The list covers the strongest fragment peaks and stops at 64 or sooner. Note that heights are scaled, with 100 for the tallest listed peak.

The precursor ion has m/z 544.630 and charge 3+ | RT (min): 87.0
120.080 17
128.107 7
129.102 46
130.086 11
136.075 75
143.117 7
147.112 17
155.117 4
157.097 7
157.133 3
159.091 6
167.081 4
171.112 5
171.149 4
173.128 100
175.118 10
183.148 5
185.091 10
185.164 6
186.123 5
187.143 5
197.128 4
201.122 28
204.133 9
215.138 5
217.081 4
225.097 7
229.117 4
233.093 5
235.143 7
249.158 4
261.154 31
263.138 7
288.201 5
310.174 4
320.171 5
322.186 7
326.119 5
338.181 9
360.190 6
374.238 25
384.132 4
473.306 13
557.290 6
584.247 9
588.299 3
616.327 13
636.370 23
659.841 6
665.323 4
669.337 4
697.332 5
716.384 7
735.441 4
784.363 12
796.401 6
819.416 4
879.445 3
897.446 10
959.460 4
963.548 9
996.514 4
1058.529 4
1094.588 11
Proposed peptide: TVLSHMDLVYVIGGK
ID confidence: firm, 99%
PTMs: none | Matched intensity: 74% | Backbone bonds with an ion: 13 of 14 | Neutral mass: 1630.868 Da | Cleavage: one end was not made by the enzyme | Stretches of unproven order: T1-V2
Peak assignments: 129.102: y1-H2O | 130.086: y1-NH3 | 136.075: imm Y | 143.117: IG-CO internal | 147.112: y1 | 171.112: IG internal | 173.128: a2 | 186.123: y2-H2O | 201.122: b2 | 204.133: y2 | 225.097: SH internal | 229.117: DL internal | 235.143: VY-CO internal | 261.154: y3 | 263.138: VY internal | 310.174: y6-NH3^2+ | 320.171: LSH-H2O internal | 338.181: LSH internal | 374.238: y4 | 384.132: HMD internal | 473.306: y5 | 616.327: y11^2+ | 636.370: y6 | 659.841: y12^2+ | 669.337: b6 | 716.384: y13^2+ | 735.441: y7 | 784.363: b7 | 897.446: b8 | 963.548: y9 | 996.514: b9 | 1094.588: y10

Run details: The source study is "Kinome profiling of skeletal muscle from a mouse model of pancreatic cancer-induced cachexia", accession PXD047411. The sample material stems from Mus musculus. The study examines how pancreatic cancer-induced cachexia changes the active kinome of skeletal muscle. Mice received orthotopic pancreatic cancer cells or a sham surgery. Quadriceps muscle was collected when tumour-bearing mice showed cachexia and was profiled by kinase inhibitor bead enrichment and LC-MS/MS. Conditions of this sample: strain: C57BL/6J; material: quadriceps muscle; extract: multiplexed kinase inhibitor bead enrichment. The digest was prepared with trypsin. These are HCD spectra acquired on Q Exactive HF.